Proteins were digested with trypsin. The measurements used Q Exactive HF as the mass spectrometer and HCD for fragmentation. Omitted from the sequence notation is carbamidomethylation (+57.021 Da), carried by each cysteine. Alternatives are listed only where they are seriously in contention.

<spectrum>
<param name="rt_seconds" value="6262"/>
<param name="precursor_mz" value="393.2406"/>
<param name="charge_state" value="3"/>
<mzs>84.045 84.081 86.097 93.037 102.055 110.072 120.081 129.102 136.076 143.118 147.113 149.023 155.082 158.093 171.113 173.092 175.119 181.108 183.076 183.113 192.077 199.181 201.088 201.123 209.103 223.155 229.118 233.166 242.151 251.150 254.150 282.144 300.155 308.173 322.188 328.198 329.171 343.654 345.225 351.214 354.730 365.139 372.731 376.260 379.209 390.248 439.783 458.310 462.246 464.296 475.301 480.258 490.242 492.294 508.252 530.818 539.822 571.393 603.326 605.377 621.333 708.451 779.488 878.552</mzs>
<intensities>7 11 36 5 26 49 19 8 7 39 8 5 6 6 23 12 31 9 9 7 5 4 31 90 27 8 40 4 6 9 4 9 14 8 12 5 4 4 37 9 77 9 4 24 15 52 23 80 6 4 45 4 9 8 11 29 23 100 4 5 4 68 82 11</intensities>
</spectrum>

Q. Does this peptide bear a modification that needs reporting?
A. The answer is no.

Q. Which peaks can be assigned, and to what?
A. {"y1 +R": 175.119, "y3 +GI": 345.225, "y4 +L": 458.310, "y5 +I": 571.393, "y6 +H": 708.451, "y6^2+": 354.730, "y7 +A": 779.488, "y7^2+": 390.248, "y8 +V": 878.552, "y8^2+": 439.783, "y9^2+ +A": 475.301, "y10^2+ +E": 539.822, "b2 +VE": 229.118, "b3 +A": 300.155, "y1-NH3": 158.093, "y3-NH3": 328.198, "y10-H2O^2+": 530.818, "b3-H2O": 282.144, "a2": 201.123, "internal-AV-CO": 143.118, "internal-AV": 171.113, "internal-EA-CO": 173.092, "internal-AH-CO": 181.108, "internal-EA-H2O": 183.076, "internal-EA": 201.088, "internal-AH": 209.103, "internal-HI-CO": 223.155, "internal-AVA": 242.151, "internal-HI": 251.150, "internal-VAH": 308.173, "internal-AHI": 322.188, "internal-AVAH": 379.209, "immonium E-H2O": 84.045, "immonium L/I": 86.097, "immonium E": 102.055, "immonium H": 110.072}

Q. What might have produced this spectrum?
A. VEAVAHILGIR
Probability: 99%

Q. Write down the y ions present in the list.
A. y1, y3, y4, y5, y6, y7, y8, y9 and y10.

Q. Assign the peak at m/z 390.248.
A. Identity of m/z 390.248: y7^2+ - the last 7 residues (AHILGIR), charge 2+.

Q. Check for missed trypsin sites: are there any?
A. No, none.